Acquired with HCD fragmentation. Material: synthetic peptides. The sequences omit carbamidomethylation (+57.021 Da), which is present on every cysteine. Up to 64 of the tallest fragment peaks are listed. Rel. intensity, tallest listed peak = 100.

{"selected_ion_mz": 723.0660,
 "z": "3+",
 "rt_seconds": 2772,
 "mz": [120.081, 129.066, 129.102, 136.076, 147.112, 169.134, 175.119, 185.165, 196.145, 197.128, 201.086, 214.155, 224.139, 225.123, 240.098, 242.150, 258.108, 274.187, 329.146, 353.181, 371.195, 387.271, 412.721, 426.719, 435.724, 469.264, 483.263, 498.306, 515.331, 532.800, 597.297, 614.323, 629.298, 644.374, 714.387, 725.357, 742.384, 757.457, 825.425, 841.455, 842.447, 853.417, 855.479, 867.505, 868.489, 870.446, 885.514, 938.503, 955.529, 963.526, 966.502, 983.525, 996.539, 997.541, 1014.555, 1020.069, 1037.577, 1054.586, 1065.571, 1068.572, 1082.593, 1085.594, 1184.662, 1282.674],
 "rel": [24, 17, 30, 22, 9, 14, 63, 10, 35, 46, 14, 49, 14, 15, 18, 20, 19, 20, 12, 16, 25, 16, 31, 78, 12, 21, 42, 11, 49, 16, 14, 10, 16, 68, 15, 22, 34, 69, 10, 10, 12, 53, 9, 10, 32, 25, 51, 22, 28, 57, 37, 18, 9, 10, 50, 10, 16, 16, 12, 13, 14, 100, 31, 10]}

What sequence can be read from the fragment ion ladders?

For the precursor at m/z 723.0660 in charge state 3+, the neutral mass is 2166.176 Da.

The y series is read from the C-terminus and starts from water plus a proton (19.018):
y1 175.119: +156.101 = R
y2 274.187: +99.068 = V
y3 387.271: +113.084 = L/I
y4 515.331: +128.060 = Q
y5 644.374: +129.043 = E
y6 757.457: +113.083 = L/I
y7 885.514: +128.057 = Q
y8 1014.555: +129.041 = E
y9 1085.594: +71.039 = A
y10 1184.662: +99.068 = V
From the last y ion to the whole peptide (MH+): 982.52 = a stretch of undetermined residues

b ions in order from the N-terminus, measured from a proton (1.007):
b2 242.150: +241.143 = a gap that fits L/I + Q (order open)
b? 614.323: +372.173 = possibly W + W
b? 742.384: +128.061 = Q
b? 870.446: +128.062 = Q
b? 983.525: +113.079 = L/I
b? 1082.593: +99.068 = V
b? 1282.674: +200.081 = a gap that fits A + E (order open)

These singly charged ions give only part of the sequence: <241.143><372.173>QQLVAEQLEQLVR. Mass does not tell L from I, so L stands for either.

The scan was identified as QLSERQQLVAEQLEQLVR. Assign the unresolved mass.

The gap of 241.143 is QL, calculated 241.143.
The gap of 372.173 is SER, calculated 372.176.
Total: 2166.176 Da calculated, 2166.176 Da from the precursor.

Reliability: confident
Fragment annotation: y1 = 175.119, y2 = 274.187, y3 = 387.271, y4 = 515.331, y5 = 644.374, y6 = 757.457, y7 = 885.514, y8 = 1014.555, y9 = 1085.594, y10 = 1184.662, y14++ = 855.479, y16++ = 963.526, y17++ = 1020.069, b2 = 242.150, b5 = 614.323, b6 = 742.384, b7 = 870.446, b7++ = 435.724, b8 = 983.525, b9 = 1082.593, b11 = 1282.674, y4-NH3 = 498.306, y7-H2O = 867.505, y7-NH3 = 868.489, y8-H2O = 996.539, y8-NH3 = 997.541, y9-NH3 = 1068.572, b2-H2O = 224.139, b2-NH3 = 225.123, b5-NH3 = 597.297, b6-NH3 = 725.357, b7-NH3 = 853.417, b7-H2O++ = 426.719, b8-NH3 = 966.502, b8-H2O++ = 483.263, b9-NH3 = 1065.571, b9-H2O++ = 532.800, b16-H2O++ = 938.503, a2 = 214.155, a6 = 714.387, a7 = 842.447, a8 = 955.529, int. AE = 201.086, int. EQ-H2O = 240.098, int. EQ = 258.108, int. AEQ = 329.146, int. EQL-H2O = 353.181, int. EQL = 371.195